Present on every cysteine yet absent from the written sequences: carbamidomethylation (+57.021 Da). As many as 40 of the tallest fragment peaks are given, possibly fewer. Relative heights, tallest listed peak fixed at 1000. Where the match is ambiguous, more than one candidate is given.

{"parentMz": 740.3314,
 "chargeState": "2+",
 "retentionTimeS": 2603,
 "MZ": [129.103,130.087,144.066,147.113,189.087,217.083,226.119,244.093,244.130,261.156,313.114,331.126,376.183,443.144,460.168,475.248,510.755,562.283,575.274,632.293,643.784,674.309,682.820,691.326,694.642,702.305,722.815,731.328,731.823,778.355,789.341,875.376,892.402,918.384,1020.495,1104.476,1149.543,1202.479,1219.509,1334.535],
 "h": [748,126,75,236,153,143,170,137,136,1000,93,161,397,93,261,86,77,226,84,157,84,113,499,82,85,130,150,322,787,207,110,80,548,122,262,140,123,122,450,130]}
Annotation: 147.113 is y1, 261.156 is y2, 376.183 is y3, 475.248 is y4, 562.283 is y5, 691.326 is y6, 778.355 is y7, 892.402 is y8, 1020.495 is y9, 510.755 is y9 2+, 1149.543 is y10, 575.274 is y10 2+, 632.293 is y11 2+, 682.820 is y12 2+, 217.083 is b2, 331.126 is b3, 460.168 is b4, 702.305 is b6, 789.341 is b7, 918.384 is b8, 1104.476 is b10, 1219.509 is b11, 129.103 is y1-H2O, 130.087 is y1-NH3, 244.130 is y2-NH3, 674.309 is y6-NH3, 875.376 is y8-NH3, 313.114 is b3-H2O, 443.144 is b4-NH3, 1202.479 is b11-NH3, 189.087 is a2, 731.328 is parent-H2O 2+, 731.823 is parent-NH3 2+, 244.093 is int(NE)
First choice: DTNEKNSESVDNK
Est. probability: 99%
Other possibilities: none close
Modifications: none
Matched intensity: 92%
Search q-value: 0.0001
Protein match: 5'-3' exoribonuclease 1 (XRN1, P22147)
Residues: 1294-1306
Organism: Saccharomyces cerevisiae
Observed mass: 1478.648 Da
Order not fixed by the main ion series: none

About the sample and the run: Organism of origin: Saccharomyces cerevisiae. Conditions of this sample: treatment: anti-FLAG pull-down (bait Xrn1-FLAG); extract: SDS-PAGE in-gel tryptic digest. Enzyme used for proteolysis: trypsin. The spectra come from Q Exactive, and fragmentation was by HCD.